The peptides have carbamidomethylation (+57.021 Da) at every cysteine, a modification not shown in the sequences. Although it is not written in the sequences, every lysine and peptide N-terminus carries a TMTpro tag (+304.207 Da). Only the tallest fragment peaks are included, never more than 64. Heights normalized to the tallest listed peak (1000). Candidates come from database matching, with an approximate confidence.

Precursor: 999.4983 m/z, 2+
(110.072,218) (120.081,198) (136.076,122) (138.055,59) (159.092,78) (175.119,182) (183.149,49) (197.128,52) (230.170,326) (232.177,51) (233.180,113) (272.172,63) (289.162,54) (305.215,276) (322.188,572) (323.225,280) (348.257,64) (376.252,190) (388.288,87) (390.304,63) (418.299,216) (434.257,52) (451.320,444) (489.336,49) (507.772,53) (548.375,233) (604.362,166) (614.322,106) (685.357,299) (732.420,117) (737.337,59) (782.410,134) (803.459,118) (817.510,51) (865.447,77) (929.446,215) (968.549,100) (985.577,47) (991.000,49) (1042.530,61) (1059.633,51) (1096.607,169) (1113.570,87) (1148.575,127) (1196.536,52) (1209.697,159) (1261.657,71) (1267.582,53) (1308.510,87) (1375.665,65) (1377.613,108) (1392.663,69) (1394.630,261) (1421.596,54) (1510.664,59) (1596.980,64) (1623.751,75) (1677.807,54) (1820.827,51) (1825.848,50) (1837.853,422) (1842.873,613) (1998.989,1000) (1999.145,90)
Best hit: ALDQASEEIWNDFR, 99%
PTMs: only the fixed ones; Chemical formula: C82[13C]7H133N21[15N]2O29; Theoretical neutral mass: 1996.9815 Da; Precursor error: +0.3 ppm; Cleavages seen: 9 of 13; From protein: Methionine aminopeptidase 2 (METAP2, A0A9F2PMA7); Location: 160-173; Protein's organism: Python bivittatus; Precursor neutral mass: 1996.982 Da; Stretches of unproven order: S6-E8, W10-D12
Annotated peaks: 175.119 [y1] | 322.188 [y2] | 737.337 [y5] | 1394.630 [y11] | 376.252 [b1] | 489.336 [b2] | 604.362 [b3] | 732.420 [b4] | 803.459 [b5] | 1148.575 [b8] | 1261.657 [b9] | 1377.613 [y11-NH3] | 348.257 [a1] | 120.081 [imm F] | 159.092 [imm W] | 305.215 [whole tag]

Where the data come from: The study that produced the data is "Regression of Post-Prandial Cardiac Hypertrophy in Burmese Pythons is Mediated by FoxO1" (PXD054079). Sample origin: Python bivittatus. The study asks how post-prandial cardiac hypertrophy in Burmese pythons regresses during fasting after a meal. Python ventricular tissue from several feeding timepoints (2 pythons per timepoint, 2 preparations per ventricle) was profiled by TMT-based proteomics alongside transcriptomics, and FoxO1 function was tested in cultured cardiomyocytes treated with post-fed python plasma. Sample conditions: material: heart ventricle tissue; mixed: pooled feeding timepoints (TMT multiplex). The sample was digested using trypsin. Measurements were performed with Q Exactive HF-X as the instrument. Charge deconvolution was applied to those fragments whose charge was readable.